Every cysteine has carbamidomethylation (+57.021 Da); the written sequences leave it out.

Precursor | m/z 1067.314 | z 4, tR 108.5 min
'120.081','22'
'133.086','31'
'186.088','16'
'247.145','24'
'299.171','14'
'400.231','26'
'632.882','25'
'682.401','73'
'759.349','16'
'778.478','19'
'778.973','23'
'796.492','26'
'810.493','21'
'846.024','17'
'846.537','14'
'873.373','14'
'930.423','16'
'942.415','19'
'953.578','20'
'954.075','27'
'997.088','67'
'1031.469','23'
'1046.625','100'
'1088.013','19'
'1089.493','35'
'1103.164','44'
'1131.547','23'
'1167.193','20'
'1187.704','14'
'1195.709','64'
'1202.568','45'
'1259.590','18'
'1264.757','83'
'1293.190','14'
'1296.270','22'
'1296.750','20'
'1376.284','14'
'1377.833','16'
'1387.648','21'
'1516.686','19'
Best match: TPELRDDDFLGGAECSLGQIVSSQVLTLPLMLKPGKPAGR - 99%
Chemical formula: C186H309N51O59S2; Monoisotopic mass: 4265.2188 Da; Share of listed intensity explained: 80%; Backbone bonds with an ion: 20 of 39; Observed mass: 4265.227 Da; Residues the ladder does not order: T1-R5, G12-A13, C15-L17, S23-Q24, L26-T27, P29-L32, P34-K36, P37-R40
Peak labels: y4 (400.23); y7 (682.40); y8 (810.49); y12 (1264.76); y12^2 (632.88); y13 (1377.83); y15^2 (796.49); y16^2 (846.02); y18^2 (953.58); y19^2 (997.09); y20^2 (1046.63); y21^2 (1103.16); y22^2 (1167.19); y23^2 (1195.71); b5^2 (299.17); b8 (942.42); b9 (1089.49); b10 (1202.57); b11 (1259.59); b13 (1387.65); b14 (1516.69); b19^2 (1031.47); b20^2 (1088.01); b16-H2O^2 (873.37); b17-NH3^2 (930.42); internal GQ (186.09); imm F (120.08); y18^2 isotope (954.08)

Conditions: The sample was prepared from Homo sapiens. Sample details: material: cultured cells; method: SILAC triplex (light, medium, heavy), Q Exactive HCD DDA; mixed cell types: embryonic stem cells, embryonic stem cell-derived MSC, bone marrow-derived MSC; extract: nuclear protein fraction; fraction: 3. Proteins were proteolysed with trypsin. These are HCD spectra.